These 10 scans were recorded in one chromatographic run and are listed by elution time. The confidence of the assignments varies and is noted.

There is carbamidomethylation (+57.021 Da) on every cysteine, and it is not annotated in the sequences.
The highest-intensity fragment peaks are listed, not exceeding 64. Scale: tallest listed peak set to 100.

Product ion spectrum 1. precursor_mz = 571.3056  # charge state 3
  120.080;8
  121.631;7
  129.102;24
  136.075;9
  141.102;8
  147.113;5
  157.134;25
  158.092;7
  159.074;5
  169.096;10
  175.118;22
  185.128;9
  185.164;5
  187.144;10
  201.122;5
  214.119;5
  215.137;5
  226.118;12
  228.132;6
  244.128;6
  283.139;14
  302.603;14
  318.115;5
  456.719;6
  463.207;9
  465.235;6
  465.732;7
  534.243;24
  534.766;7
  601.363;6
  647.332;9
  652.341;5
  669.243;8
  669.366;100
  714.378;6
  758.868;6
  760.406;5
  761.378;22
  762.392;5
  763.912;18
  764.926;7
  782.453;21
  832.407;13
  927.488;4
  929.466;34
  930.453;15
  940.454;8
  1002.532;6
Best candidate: RIVNADIPANLAQCR isolated at M+1 (confidence 0.99)
Residues whose order the peaks leave open: R1-D6, Q13-C14
Annotation:
669.366,b6
929.466,y8
157.134,internal LA-CO
534.243,y4
175.118,y1
761.378,y6
782.453,b7
283.139,internal PAN
832.407,y7
169.096,internal PA
463.207,y3
185.128,internal LA
647.332,y5
141.102,internal PA-CO
465.732,y8(2+) iso1
158.092,y1-NH3
456.719,y8-NH3(2+)
465.235,y8(2+)
214.119,internal VN
652.341,b6-NH3

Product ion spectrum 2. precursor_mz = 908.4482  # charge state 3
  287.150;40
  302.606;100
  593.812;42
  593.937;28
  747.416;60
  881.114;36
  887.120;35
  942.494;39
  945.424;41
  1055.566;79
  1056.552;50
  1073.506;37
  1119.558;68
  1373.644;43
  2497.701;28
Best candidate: FRPCAPTDKLVGTCPM(+15.99)QPVYNVR isolated at M+1 (confidence 0.60) or none of these (confidence 0.40)
Annotation:
1055.566,y9-CH4SO
1119.558,y9
747.416,y6
593.812,b10(2+)
945.424,b8
287.150,b2-NH3
1073.506,b9

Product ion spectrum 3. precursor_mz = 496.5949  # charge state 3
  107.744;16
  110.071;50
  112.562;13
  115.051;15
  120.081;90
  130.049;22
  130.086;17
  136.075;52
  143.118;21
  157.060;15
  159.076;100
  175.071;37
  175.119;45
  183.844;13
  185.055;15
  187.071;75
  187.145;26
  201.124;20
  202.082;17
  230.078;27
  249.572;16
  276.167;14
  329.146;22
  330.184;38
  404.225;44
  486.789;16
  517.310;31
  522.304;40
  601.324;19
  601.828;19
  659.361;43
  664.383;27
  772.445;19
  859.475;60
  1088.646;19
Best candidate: DAVNDLSLHFLSR isolated at M+1 (confidence 0.99)
Residues whose order the peaks leave open: D1-A2, N4-D5, F10-S12
Annotation:
159.076,a2
120.081,imm F
187.071,b2
859.475,y7
110.071,imm H
175.119,y1
659.361,y5
522.304,y4
330.184,y5(2+)
230.078,internal ND
329.146,internal VND
201.124,internal LS
601.828,y10(2+) iso1
772.445,y6
601.324,y10(2+)
202.082,internal ND-CO
486.789,y8(2+)

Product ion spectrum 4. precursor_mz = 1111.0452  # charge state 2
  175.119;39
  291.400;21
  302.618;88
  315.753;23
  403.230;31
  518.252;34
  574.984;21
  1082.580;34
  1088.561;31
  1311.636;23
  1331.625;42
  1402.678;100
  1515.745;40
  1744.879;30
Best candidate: GAEFATQLANEESGALIDLDR isolated at M+1 (confidence 0.90)
Residues whose order the peaks leave open: G1-A5, T6-Q7, N10-E11, E12-I17, L19-D20
Annotation:
1402.678,y13
1331.625,y12
1515.745,y14
175.119,y1
518.252,y4
403.230,y3
1088.561,y10
1744.879,y16

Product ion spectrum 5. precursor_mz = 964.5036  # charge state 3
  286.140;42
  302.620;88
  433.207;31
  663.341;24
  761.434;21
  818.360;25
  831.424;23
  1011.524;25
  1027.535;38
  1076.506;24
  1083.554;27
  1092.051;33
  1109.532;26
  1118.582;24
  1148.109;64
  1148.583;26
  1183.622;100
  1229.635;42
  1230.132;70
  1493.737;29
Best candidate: ADVFYIQEDTGLQVKPGDLVIVEADR isolated at M+1 (confidence 0.60) or none of these (confidence 0.40)
Annotation:
1183.622,y11
1230.132,y22(2+) iso1
1148.109,y21(2+)
286.140,b3
1229.635,y22(2+)
1027.535,y19(2+)
433.207,b4
1011.524,y9-H2O

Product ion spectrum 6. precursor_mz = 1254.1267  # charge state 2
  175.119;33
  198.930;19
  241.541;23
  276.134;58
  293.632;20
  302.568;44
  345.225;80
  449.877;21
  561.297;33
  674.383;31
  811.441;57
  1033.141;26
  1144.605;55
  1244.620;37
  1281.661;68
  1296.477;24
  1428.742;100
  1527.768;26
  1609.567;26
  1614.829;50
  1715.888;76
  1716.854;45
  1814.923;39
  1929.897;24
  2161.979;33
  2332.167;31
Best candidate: FQEATDVTSVFHSFVHLTDGLR isolated at M+1 (confidence 0.99)
Residues whose order the peaks leave open: F1-Q2, E3-D6, S9-V10, S13-V15, T18-D19, G20-L21
Annotation:
1428.742,y12
345.225,y3
1715.888,y15
1281.661,y11
276.134,b2
811.441,y7
1144.605,y10
1614.829,y14
1814.923,y16
1244.620,p-H2O(2+)
175.119,y1
2161.979,b19
561.297,y5
674.383,y6
2332.167,b21

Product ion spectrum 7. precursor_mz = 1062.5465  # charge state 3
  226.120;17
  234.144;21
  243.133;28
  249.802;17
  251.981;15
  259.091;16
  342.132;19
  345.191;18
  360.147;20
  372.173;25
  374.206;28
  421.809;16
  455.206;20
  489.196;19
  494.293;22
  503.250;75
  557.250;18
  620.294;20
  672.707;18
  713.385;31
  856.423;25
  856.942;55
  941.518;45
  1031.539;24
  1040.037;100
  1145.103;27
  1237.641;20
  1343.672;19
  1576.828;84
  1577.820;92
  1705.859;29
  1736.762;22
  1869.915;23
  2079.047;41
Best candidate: IEETFFGAPIPLYEPIESGEKDNIFISK isolated at M+2 (confidence 0.90)
Residues whose order the peaks leave open: I1-E2, T4-F5, F6-A8, P9-I10, P11-Y13, P15-E17, S18-I24, F25-I26, S27-K28
Annotation:
1040.037,y18(2+)
1577.820,y14 iso1
1576.828,y14
503.250,internal PLYE
2079.047,y18
713.385,internal PIPLYE
1705.859,y15
243.133,b2
374.206,internal PLY
1145.103,y20(2+)
372.173,b3
1031.539,y18-NH3(2+)
494.293,y4
234.144,y2
1237.641,y11
620.294,b5
455.206,b4-H2O
226.120,internal GAP
259.091,internal EE

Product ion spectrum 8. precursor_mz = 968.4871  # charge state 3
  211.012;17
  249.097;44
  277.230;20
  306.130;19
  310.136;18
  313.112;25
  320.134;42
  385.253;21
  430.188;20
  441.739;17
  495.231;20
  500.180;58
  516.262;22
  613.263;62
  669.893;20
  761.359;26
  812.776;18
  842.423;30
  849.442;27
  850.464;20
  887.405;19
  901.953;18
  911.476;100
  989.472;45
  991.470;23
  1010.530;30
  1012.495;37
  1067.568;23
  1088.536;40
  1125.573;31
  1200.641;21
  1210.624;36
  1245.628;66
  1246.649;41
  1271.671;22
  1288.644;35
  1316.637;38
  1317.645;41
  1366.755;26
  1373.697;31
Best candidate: DNTVEATLPTGESVTVYLYGATVTSWK isolated at M+1 (confidence 0.60) or none of these (confidence 0.40)
Annotation:
1012.495,y9
1288.644,y11
1125.573,y10
849.442,y8
313.112,b3-H2O
430.188,b4

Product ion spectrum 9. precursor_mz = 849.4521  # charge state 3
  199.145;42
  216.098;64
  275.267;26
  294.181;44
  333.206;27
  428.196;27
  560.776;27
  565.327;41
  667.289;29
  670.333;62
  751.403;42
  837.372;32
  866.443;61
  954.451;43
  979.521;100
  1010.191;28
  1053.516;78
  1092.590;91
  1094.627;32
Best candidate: STEHALDTVVTNALIIDWTGIFK isolated at M+2 (confidence 0.90)
Residues whose order the peaks leave open: S1-T8, T11-A13, T19-I21, F22-K23
Annotation:
979.521,y8
1092.590,y9
1053.516,b10
216.098,internal TN
670.333,b13(2+)
866.443,y7
294.181,y2
954.451,b9
751.403,y6
199.145,internal VV
565.327,y5
837.372,b8-H2O
428.196,b8(2+)

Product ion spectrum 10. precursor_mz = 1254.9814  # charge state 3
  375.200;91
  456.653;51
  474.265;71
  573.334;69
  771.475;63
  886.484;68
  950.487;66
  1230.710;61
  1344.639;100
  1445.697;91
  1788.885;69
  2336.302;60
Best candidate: VGFLASVQTPTSITAAQDLATELTDDEVDVVVVAER isolated at M+3 (confidence 0.60) or none of these (confidence 0.40)
Annotation:
1344.639,y12
375.200,y3
1445.697,y13
474.265,y4
573.334,y5
1788.885,y16
886.484,y8
771.475,y7

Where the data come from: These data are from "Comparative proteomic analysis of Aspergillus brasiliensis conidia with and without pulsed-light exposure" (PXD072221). This sample is of Aspergillus brasiliensis CBS 101740 origin. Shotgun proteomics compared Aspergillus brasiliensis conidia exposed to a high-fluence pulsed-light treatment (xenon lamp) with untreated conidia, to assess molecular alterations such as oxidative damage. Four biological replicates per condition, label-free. Proteins briefly migrated in SDS-PAGE, excised as a single band, cysteines alkylated, trypsin digested; label-free LC-MS/MS on a Q Exactive HF. Recorded for this sample: strain: CBS 101740; material: conidia; treatment: untreated control; dose: 0 J/cm2. Enzymatic digestion was performed using trypsin. Acquisition was done on Q Exactive HF.